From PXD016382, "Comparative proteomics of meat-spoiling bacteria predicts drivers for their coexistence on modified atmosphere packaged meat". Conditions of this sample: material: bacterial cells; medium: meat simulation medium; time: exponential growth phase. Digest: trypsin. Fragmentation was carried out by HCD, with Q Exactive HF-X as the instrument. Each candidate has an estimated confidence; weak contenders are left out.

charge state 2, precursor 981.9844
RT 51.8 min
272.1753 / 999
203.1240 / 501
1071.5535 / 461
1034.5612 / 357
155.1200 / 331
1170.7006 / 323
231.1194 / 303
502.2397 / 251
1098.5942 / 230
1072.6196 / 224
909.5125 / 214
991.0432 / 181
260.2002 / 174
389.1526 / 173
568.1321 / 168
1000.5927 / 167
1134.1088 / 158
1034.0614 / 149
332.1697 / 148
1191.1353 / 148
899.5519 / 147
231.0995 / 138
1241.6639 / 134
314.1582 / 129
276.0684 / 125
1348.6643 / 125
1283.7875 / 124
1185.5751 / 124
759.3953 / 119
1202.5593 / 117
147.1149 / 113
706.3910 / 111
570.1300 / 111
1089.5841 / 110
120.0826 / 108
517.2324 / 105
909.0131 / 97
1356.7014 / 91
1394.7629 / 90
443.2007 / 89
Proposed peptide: LIC(cam)DIYNPGGTPFAGDPR
Est. probability: 60%
Measured neutral mass: 1961.954 Da
Identified fragments: y2 at 272.18 | b4 at 502.24 | y12 at 1185.58 | F immonium at 120.08